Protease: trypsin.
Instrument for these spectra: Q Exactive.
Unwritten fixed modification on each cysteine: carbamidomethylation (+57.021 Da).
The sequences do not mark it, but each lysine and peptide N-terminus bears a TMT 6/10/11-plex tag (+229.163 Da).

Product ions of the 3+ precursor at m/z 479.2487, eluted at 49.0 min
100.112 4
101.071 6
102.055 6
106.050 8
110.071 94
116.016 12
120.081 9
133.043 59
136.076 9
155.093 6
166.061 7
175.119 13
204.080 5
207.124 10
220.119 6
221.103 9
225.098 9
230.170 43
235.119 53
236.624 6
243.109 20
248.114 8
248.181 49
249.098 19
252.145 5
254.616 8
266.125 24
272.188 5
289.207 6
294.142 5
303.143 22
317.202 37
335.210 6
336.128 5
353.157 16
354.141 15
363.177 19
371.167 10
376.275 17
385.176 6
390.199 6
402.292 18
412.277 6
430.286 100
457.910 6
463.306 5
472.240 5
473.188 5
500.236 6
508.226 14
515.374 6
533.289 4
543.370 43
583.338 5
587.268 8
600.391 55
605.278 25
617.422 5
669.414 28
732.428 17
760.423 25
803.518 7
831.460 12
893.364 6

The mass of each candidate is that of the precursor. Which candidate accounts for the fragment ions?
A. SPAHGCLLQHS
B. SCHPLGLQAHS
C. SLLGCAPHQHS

It's C: SLLGCAPHQHS. Ion types: b and y; matched: 5 for A, 3 for B and 15 for C.

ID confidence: confident, 99%
Peak identities: Imm-Q 101.071 | y1 106.050 | Imm-H 110.071 | Imm-C(cam) 133.043 | int PH-CO 207.124 | y2-H2O 225.098 | whole tag 230.170 | int PH 235.119 | y2 243.109 | y4++ 254.616 | int HQ 266.125 | a1 289.207 | y5++ 303.143 | b1 317.202 | y3-H2O 353.157 | y3-NH3 354.141 | int PHQ 363.177 | y3 371.167 | a2 402.292 | b2-H2O 412.277 | b2 430.286 | int PHQH 500.236 | y4 508.226 | a3 515.374 | b8++ 533.289 | b3 543.370 | y5-H2O 587.268 | b4 600.391 | y5 605.278 | a5 732.428 | b5 760.423 | b6 831.460 | y8 893.364